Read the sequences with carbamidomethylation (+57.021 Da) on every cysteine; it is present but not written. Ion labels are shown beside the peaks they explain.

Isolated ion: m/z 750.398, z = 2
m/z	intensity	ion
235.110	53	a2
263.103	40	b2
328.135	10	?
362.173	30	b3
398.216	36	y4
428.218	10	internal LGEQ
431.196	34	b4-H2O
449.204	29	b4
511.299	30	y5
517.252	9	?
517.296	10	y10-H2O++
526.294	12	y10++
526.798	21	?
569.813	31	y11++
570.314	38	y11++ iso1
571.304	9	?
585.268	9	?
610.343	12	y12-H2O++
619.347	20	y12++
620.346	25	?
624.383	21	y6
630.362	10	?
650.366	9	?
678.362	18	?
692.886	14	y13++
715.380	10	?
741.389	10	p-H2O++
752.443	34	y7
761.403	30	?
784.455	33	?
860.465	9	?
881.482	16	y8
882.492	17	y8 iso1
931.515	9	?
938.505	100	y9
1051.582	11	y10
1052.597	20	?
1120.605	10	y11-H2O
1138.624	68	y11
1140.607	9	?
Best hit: DFVSLGEQILHGGK (confident)
Modified residues: none | Formula: C67H106N18O21 | Calculated mass: 1498.7780 Da | Explained intensity: 74% | Bond coverage: 10 of 13 | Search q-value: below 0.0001 | From protein: Choline O-acetyltransferase (XAT740_LOCUS19831, A0A814R8H5) | Position in protein: 324-337 | Precursor neutral mass: 1498.781 Da | Residues the ladder does not order: H11-K14

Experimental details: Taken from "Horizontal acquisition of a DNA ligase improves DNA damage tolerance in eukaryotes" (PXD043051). In terms of species, the sample is from Adineta vaga. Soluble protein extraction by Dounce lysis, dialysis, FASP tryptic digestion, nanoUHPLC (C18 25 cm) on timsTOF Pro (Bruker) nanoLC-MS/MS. The sample: material: whole animal soluble protein extract. Digestion was done with trypsin. Instrument: timsTOF Pro.